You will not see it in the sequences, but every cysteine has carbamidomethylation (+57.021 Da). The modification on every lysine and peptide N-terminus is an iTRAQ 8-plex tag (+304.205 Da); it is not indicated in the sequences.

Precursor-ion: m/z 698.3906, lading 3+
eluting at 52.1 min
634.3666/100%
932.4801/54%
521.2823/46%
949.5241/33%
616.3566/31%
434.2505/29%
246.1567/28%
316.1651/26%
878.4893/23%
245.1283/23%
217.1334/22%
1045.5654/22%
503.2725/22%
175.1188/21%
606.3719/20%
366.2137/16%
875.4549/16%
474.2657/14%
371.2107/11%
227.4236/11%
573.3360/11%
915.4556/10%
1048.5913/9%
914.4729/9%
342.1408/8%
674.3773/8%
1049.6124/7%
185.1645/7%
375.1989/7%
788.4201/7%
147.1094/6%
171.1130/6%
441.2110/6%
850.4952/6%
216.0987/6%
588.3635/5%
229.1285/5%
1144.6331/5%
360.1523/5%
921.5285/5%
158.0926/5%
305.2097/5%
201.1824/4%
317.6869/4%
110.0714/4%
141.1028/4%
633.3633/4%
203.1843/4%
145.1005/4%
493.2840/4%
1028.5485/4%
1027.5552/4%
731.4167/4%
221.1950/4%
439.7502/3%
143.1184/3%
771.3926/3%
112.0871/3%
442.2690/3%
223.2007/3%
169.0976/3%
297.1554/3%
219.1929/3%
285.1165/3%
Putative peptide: ESIPFAVIGSNTVVEAR [0.99]
Elemental formula: C86[13C]7H153N24[15N]O29; Error: +1.4 ppm; Backbone bonds with an ion: 16 of 16; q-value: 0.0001; From protein: Septin 4 (SEPTIN4, A0A8C2PDK7); Organism: Capra hircus
Peak annotations: 175.1188 -> y1 | 246.1567 -> y2 | 375.1989 -> y3 | 474.2657 -> y4 | 573.3360 -> y5 | 674.3773 -> y6 | 788.4201 -> y7 | 875.4549 -> y8 | 932.4801 -> y9 | 1045.5654 -> y10 | 1144.6331 -> y11 | 434.2505 -> b1 | 521.2823 -> b2 | 634.3666 -> b3 | 731.4167 -> b4 | 878.4893 -> b5 | 949.5241 -> b6 | 1048.5913 -> b7 | 158.0926 -> y1-NH3 | 229.1285 -> y2-NH3 | 771.3926 -> y7-NH3 | 914.4729 -> y9-H2O | 915.4556 -> y9-NH3 | 1027.5552 -> y10-H2O | 1028.5485 -> y10-NH3 | 503.2725 -> b2-H2O | 616.3566 -> b3-H2O | 493.2840 -> a2 | 606.3719 -> a3 | 850.4952 -> a5 | 921.5285 -> a6 | 143.1184 -> internal-AV-CO | 171.1130 -> internal-AV | 216.0987 -> internal-NT | 217.1334 -> internal-PF-CO | 245.1283 -> internal-PF | 316.1651 -> internal-PFA | 360.1523 -> internal-GSNT | 112.0871 -> immonium R-NH3 | 305.2097 -> whole tag

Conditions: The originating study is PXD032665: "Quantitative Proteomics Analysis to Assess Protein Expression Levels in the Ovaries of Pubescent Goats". The sample is from Capra hircus. Sample conditions: strain: Anhui white goat; material: ovary; itraq mix: prepubertal and pubertal ovaries. Peptides were generated by digestion with trypsin. The instrument used was Q Exactive HF.